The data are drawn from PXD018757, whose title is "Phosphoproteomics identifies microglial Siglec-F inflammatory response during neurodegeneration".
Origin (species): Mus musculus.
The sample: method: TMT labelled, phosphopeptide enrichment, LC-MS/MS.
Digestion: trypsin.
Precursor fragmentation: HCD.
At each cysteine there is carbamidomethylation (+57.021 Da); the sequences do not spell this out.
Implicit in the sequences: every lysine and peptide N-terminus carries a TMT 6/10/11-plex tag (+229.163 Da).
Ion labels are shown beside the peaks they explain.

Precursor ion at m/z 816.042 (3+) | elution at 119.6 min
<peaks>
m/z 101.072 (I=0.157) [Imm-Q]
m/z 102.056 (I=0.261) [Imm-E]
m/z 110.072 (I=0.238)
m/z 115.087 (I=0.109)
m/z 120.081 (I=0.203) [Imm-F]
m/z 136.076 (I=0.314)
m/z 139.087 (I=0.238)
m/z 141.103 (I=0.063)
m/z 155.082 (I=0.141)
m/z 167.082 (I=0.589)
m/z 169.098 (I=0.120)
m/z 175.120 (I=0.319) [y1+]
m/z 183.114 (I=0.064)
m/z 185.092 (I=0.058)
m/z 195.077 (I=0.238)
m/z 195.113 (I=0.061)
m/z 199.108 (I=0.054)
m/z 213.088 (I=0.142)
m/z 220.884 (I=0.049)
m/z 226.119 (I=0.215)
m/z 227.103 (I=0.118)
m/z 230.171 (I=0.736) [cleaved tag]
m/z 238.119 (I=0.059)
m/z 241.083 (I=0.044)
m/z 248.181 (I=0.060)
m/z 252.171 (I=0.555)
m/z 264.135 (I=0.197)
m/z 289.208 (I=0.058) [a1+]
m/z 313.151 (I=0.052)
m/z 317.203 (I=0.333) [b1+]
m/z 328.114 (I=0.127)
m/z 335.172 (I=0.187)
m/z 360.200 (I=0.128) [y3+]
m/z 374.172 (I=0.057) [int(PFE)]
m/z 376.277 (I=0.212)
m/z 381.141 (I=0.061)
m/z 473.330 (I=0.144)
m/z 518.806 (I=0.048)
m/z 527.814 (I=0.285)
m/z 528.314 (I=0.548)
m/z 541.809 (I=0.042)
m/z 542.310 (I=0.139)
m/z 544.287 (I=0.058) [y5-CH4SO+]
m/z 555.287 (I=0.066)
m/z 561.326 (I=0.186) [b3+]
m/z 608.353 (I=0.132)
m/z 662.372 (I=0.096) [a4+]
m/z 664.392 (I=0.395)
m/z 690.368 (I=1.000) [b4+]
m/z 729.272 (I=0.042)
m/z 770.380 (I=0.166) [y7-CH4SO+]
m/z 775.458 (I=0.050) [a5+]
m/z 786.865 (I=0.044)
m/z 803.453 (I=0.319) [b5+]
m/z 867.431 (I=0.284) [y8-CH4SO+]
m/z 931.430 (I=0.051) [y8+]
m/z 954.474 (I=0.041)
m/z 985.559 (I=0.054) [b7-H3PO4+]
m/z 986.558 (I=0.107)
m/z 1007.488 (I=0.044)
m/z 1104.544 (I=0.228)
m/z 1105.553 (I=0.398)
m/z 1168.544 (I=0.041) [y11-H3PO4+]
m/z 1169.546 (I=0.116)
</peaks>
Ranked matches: {"SPFEIIS[+79.9663]PPAS[+79.9663]PPEM[+15.9949]TGQR": "98%"}
Mods: phosphorylation on S7, phosphorylation on S11 and oxidation on M15
Molecular formula: C98[13C]4H163N24[15N]O38P2S
Explained intensity: 39%
Bonds covered: 7 of 18
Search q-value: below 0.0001
Source protein: Microtubule-associated protein 1A (Map1a, Q9QYR6)
Position in protein: 1762-1780